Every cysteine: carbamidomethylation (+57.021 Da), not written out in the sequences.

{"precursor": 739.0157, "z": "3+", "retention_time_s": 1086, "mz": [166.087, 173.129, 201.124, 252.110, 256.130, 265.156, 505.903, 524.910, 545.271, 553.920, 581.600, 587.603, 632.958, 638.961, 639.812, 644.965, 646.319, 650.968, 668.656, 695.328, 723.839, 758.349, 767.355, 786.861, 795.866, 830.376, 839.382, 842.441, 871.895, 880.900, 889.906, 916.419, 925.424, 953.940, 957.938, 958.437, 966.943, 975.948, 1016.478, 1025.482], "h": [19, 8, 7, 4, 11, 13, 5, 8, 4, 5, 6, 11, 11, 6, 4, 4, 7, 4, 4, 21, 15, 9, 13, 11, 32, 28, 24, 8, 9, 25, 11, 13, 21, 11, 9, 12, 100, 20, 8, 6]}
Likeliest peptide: GGHHRTPVCTTGQGSGSTATVF
Confidence: firm, 99%
Chemical formula: C91H143N31O32S | Backbone bonds with an ion: 13 of 21 | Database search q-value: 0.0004 | Organism: Homo sapiens
Matched peaks: 166.087: y1 +F | 265.156: y2 +V | 252.110: b3 +GGH | 545.271: b5 +HR | 646.319: b6 +T | 842.441: b8 +PV | 695.328: b13^2+ | 723.839: b14^2+ +G | 767.355: b15^2+ +S | 795.866: b16^2+ +G | 839.382: b17^2+ +S | 889.906: b18^2+ +T | 925.424: b19^2+ +A | 975.948: b20^2+ +T | 1025.482: b21^2+ +V | 758.349: b15-H2O^2+ | 786.861: b16-H2O^2+ | 830.376: b17-H2O^2+ | 880.900: b18-H2O^2+ | 916.419: b19-H2O^2+ | 966.943: b20-H2O^2+ | 1016.478: b21-H2O^2+ | 173.129: internal TV-CO | 201.124: internal TV

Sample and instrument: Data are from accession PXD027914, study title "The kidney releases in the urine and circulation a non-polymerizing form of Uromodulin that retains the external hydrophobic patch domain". This one is from Homo sapiens. The study asks whether a non-polymerizing form of uromodulin that keeps the external hydrophobic patch (THP+EHP) exists in urine and serum. Uromodulin was immunoprecipitated from human urine (after removing polymerizing THP) or from serum and digested with trypsin or chymotrypsin to map its C terminus by LC-MS/MS with different fragmentation modes. Experimental condition: method: Orbitrap Fusion Lumos, chymotrypsin digest, EThcD. Digestion protease: chymotrypsin. The method of fragmentation was HCD.